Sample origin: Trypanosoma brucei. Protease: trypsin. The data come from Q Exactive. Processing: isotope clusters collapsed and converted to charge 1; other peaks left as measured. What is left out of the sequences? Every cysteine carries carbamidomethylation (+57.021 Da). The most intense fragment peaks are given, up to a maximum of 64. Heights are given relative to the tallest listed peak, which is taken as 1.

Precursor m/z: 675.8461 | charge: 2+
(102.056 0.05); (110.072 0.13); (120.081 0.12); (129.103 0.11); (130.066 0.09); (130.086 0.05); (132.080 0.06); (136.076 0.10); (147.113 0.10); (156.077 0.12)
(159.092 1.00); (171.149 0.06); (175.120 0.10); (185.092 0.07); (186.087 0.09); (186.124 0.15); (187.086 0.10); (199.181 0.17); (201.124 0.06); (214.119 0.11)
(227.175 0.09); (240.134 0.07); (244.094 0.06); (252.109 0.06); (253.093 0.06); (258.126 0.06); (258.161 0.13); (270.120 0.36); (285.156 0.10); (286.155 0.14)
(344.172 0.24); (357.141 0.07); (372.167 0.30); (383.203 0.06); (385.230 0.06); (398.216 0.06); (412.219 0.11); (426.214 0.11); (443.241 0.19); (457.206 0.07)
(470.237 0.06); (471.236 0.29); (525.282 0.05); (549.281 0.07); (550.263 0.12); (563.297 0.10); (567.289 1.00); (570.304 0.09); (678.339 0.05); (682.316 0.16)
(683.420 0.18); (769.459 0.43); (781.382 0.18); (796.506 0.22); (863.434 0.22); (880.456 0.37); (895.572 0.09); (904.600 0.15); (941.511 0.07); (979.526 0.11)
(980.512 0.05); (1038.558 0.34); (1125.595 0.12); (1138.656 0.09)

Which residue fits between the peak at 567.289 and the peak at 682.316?
The step is 115.027; aspartate (D) has residue mass 115.027 and matches it.

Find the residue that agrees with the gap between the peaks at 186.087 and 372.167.
The separation is 186.080, consistent with tryptophan (W) at residue mass 186.079.

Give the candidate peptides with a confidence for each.
GGAWVVVDPSINH
Certainty: very high, 99%

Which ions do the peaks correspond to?
110.07 -> imm. H, 156.08 -> y1, 159.09 -> imm. W, 185.09 -> int(PS), 186.09 -> b3, 201.12 -> int(SI), 252.11 -> y2-H2O, 253.09 -> y2-NH3, 258.13 -> int(AW), 258.16 -> int(WV-CO), 270.12 -> y2, 286.16 -> int(WV), 344.17 -> a4, 372.17 -> b4, 383.20 -> y3, 412.22 -> int(PSIN), 443.24 -> a5, 470.24 -> y4, 471.24 -> b5, 549.28 -> y5-H2O, 550.26 -> y5-NH3, 567.29 -> y5, 570.30 -> b6, 682.32 -> y6, 781.38 -> y7, 863.43 -> b9-H2O, 880.46 -> y8, 979.53 -> y9

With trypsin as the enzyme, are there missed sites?
No missed sites.